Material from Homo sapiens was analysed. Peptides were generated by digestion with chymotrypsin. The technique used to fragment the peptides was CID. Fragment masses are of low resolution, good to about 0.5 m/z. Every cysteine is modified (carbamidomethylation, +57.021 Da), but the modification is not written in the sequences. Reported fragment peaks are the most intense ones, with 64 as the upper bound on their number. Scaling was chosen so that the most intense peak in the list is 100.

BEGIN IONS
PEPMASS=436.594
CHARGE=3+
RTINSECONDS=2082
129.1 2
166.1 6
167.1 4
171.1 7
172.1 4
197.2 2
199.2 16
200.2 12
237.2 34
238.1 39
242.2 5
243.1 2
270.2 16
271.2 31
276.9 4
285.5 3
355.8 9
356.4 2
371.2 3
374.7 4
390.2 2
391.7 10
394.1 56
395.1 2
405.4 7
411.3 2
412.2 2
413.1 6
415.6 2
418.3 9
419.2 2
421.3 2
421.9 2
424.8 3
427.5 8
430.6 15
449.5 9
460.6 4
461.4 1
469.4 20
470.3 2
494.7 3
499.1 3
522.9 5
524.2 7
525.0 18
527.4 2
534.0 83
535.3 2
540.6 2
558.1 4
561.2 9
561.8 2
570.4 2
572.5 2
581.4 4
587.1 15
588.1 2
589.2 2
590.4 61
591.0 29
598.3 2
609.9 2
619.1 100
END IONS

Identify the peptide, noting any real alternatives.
{"AGLEQVPKGLPAK": 0.98}

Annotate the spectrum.
b3 242.2, y7++ 355.8, b4 371.2, y11+++ 394.1, y8++ 405.4, prec-H2O+++ 430.6, y9++ 469.4, b5 499.1, y10-H2O++ 525.0, y10++ 534.0, y11++ 590.4, b6 598.3, y12++ 619.1

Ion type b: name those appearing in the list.
b3, b4, b5 and b6.

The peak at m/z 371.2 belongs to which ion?
Peak at m/z 371.2, assigned b4: the first 4 residues (AGLE), charge 1+.

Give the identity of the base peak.
m/z 619.1: y12++, the last 12 residues (GLEQVPKGLPAK), charge 2+.